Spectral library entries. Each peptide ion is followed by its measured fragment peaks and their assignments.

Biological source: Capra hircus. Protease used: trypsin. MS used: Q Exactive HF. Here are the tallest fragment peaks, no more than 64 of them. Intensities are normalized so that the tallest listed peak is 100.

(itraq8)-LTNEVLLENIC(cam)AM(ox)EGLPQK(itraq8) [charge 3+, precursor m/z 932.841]
102.055:6.3[Imm-E] 110.071:8.4 133.043:8.9[Imm-C(cam)] 136.076:5.7
138.055:15.1 141.104:8.6 145.100:8.3 147.108:18.4
149.115:6.9 163.111:6.7 165.406:8.2 168.065:5.5
169.134:6.6 175.119:7.9 176.438:5.1 200.138:7.2
201.182:22.0 203.186:7.1 203.554:5.0 205.190:7.3
213.088:6.6 219.194:24.2 226.120:10.3[internal-PQ] 226.901:11.1
227.177:10.4 227.423:27.8 227.950:12.6 243.135:6.5[internal-LE]
246.643:5.4 277.087:16.2[internal-M(ox)E] 305.209:12.1[cleaved tag] 334.111:7.9
338.718:17.4[y3++] 379.115:6.4 381.714:10.4 418.294:22.8[b1+]
431.251:18.6 451.318:29.6[y1+] 487.793:22.5 579.367:6.8[y2+]
633.380:10.9[b3+] 675.432:9.9 676.427:100.0[y3+] 722.418:9.6
744.374:6.2 762.430:52.1[b4+] 846.542:7.0[y5+] 861.493:77.7[b5+]
956.585:8.3[b6-H2O+] 974.584:54.5[b6+] 1087.661:24.2[b7+] 1216.711:19.4[b8+]
1330.743:11.9[b9+]
Estimated probability: 0.99

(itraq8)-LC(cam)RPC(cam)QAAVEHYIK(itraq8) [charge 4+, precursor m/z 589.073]
101.071:2.2[Imm-Q] 102.055:6.7[Imm-E] 110.071:100.0[Imm-H] 124.086:2.7
129.102:2.9 136.076:25.2[Imm-Y] 139.086:3.1 141.091:4.9
141.103:2.3 143.104:2.4 145.101:5.1 147.109:7.7
149.117:3.2 153.108:3.9 159.104:4.1 163.111:5.1
165.118:2.6 175.119:4.7 201.181:17.3 203.184:12.9
205.191:6.3 219.192:12.2 221.103:3.5 221.194:9.3
221.638:1.9 223.200:4.3 233.132:1.9 249.097:2.5[internal-EH-H2O]
249.160:2.6 267.109:3.5[internal-EH] 273.137:2.9 305.208:7.7
323.219:5.9 396.198:2.1 418.294:6.4[b1+] 421.917:1.8
440.278:2.9 440.921:2.3 451.315:24.0[y1+] 496.261:2.4[b5++]
504.772:2.4 525.315:7.7 542.941:2.3[b11+++] 546.291:3.0
556.831:1.9 560.287:12.1[b6++] 564.399:11.0[y2+] 567.331:6.5
581.807:5.9 595.806:22.9[b7++] 617.325:6.2 631.324:40.7[b8++]
666.855:3.2 680.859:18.5[b9++] 717.398:2.5[b3-NH3+] 727.471:5.4[y3+]
731.385:3.4 745.380:20.7[b10++] 793.425:1.9 1185.552:2.3
1186.562:2.6 1261.636:2.8[b8+] 1489.772:2.7 1490.752:1.8
Estimated probability: 0.99